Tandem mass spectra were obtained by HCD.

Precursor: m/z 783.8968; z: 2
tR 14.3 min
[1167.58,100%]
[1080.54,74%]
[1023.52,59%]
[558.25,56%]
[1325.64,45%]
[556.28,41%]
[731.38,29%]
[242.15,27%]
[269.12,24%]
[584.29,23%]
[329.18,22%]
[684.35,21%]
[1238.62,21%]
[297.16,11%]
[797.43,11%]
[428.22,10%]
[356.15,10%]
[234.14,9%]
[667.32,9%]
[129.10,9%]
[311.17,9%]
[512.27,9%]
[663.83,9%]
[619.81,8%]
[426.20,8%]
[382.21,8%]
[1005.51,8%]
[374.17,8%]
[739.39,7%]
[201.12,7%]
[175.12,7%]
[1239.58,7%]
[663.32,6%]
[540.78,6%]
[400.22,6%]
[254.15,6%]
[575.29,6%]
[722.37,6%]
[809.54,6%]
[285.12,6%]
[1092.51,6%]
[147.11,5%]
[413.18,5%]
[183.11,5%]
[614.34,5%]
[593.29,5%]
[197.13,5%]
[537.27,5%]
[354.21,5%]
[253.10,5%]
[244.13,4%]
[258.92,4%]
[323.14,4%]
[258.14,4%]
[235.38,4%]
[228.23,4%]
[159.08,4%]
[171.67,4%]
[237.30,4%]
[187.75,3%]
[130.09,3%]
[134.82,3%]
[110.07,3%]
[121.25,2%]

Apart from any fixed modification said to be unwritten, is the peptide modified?
No reportable modification.

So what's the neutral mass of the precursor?
1565.779 Da, the result of (m/z minus 1.00728) times 2.

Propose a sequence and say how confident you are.
GAISASGPELQGAGHSK 99%

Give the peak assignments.
110.07 (immonium H) | 129.10 (y_1-H2O) | 130.09 (y_1-NH3) | 147.11 (y_1) | 159.08 (int(SA)) | 183.11 (int(IS-H2O)) | 201.12 (int(IS)) | 234.14 (y_2) | 242.15 (b_3) | 311.17 (b_4-H2O) | 329.18 (b_4) | 382.21 (b_5-H2O) | 400.22 (b_5) | 428.22 (y_4) | 512.27 (y_10²⁺) | 540.78 (y_11²⁺) | 556.28 (y_6) | 575.29 (y_12-H2O²⁺) | 584.29 (y_12²⁺) | 619.81 (y_13²⁺) | 663.32 (y_14²⁺) | 663.83 (y_14²⁺ isotope) | 667.32 (b_15²⁺) | 684.35 (y_7) | 797.43 (y_8) | 1005.51 (y_10-H2O) | 1023.52 (y_10) | 1080.54 (y_11) | 1167.58 (y_12) | 1238.62 (y_13) | 1325.64 (y_14)